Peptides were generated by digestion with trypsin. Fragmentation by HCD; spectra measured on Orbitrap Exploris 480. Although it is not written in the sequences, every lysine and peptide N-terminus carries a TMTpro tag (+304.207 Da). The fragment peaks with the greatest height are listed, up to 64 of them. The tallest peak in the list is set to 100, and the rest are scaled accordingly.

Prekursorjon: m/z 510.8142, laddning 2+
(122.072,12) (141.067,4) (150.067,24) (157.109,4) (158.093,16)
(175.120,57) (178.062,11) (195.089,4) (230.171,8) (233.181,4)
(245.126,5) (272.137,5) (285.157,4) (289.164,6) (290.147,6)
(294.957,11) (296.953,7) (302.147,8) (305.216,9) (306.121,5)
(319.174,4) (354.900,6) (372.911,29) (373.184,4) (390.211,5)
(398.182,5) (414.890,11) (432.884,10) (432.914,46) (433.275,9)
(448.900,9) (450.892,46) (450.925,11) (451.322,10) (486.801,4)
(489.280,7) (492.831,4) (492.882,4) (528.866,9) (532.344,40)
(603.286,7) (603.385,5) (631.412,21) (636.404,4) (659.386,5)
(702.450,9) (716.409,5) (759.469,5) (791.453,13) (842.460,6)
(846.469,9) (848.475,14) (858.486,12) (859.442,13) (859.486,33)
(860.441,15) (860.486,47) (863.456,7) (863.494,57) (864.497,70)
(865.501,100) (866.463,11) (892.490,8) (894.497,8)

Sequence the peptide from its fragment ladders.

The neutral mass is 1019.614 Da for the 2+ precursor at m/z 510.8142.

Series: y; read from: C-terminus; start: water plus a proton (19.018):
y1 175.120: +156.102 = R
y3 319.174: +144.054 = a gap, perhaps G + S
y4 390.211: +71.037 = A
y5 489.280: +99.069 = V
y7 659.386: +170.106 = a gap, perhaps A + V, or G + L/I
From the end of the y ladder to the whole peptide (MH+): 361.24 = G with the terminal +304.21

b series (read from the N-terminus; start 1.007, a proton):
b ion 433.275: +432.268 = a gap, perhaps Q, or A + G, after taking off the terminal +304.21
b ion 532.344: +99.069 = V
b ion 631.412: +99.068 = V
b ion 702.450: +71.038 = A
b ion 759.469: +57.019 = G
MH+ - H2O - last b ion: 243.14 = a gap, perhaps R + S

The complement of y 659.386 lies 71.03 from b 433.275: A
The complement of y 175.120 lies 87.04 from b 759.469: S

It matches GAVVAGSR, which is 1019.605 Da by calculation.

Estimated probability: 99%
Annotation: 157.109 (y1-H2O), 158.093 (y1-NH3), 175.120 (y1), 245.126 (y2-NH3), 302.147 (y3-NH3), 305.216 (intact tag), 319.174 (y3), 373.184 (y4-NH3), 390.211 (y4), 433.275 (b2), 489.280 (y5), 532.344 (b3), 631.412 (b4), 659.386 (y7), 702.450 (b5), 759.469 (b6)